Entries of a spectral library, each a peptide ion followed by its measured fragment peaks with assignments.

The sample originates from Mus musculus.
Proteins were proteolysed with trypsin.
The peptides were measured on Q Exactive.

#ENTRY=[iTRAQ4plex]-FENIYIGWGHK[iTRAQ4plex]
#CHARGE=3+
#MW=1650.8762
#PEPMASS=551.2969
Product m/z	Rel. Int.	ion
110.0710	0.243	H immonium
120.0810	0.094	F immonium
136.0760	0.231	Y immonium
145.1080	0.376	cleaved tag
159.0920	0.137	W immonium
175.1190	0.072
185.0920	0.044
212.1030	0.082
214.6410	0.052	y2^2+
228.1820	0.075
243.1340	0.056
249.1600	0.055
277.1550	0.051
280.1780	0.116
291.2150	1.000	y1
308.1730	0.375
368.6910	0.094
388.2680	0.049
404.2990	0.098
406.1970	0.086
421.2570	0.091
428.2730	0.076	y2
438.2830	0.658
475.3360	0.058
485.2950	0.111	y3
502.7800	0.040	y7^2+
535.2630	0.247	b3
536.2730	0.042
599.3150	0.120
620.3530	0.084	a4
630.3220	0.050
648.3480	0.248	b4
662.4000	0.100
663.3860	0.105
680.4100	0.339
728.3970	0.109	y5
793.4940	0.346
811.4090	0.067	b5
866.3850	0.049
956.5580	0.533
Reliability: 99%

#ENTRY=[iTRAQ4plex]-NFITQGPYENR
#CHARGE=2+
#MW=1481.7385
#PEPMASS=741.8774
Product m/z	Rel. Int.	ion
110.0710	0.168
136.0760	1.000	Y immonium
145.1090	0.221	cleaved tag
158.0920	0.107	y1-NH3
175.1190	0.763	y1
245.0770	0.246
252.1450	0.104
259.1520	0.386	b1
272.1350	0.100	y2-NH3
279.0970	0.434
289.1620	0.226	y2
291.2140	0.283
295.1510	0.143
312.1770	0.248
378.2250	0.123	a2
404.1450	0.107
406.2210	0.311	b2
408.1390	0.078
411.2460	0.312
473.1670	0.106
477.2790	0.111
519.1730	0.121
519.3050	0.106	b3
524.3300	0.087
576.3240	0.108
578.3260	0.091
593.3520	0.491
690.4040	0.243
718.3150	0.091	y6-NH3
735.3410	0.230	y6
747.4250	0.407
834.4580	0.438
846.3720	0.077	y7-NH3
863.4020	0.094	y7
963.5010	0.119
964.4440	0.367	y8
1077.5330	0.154	y9
1224.6000	0.146	y10
1321.6100	0.079
1338.6420	0.335
Reliability: 99%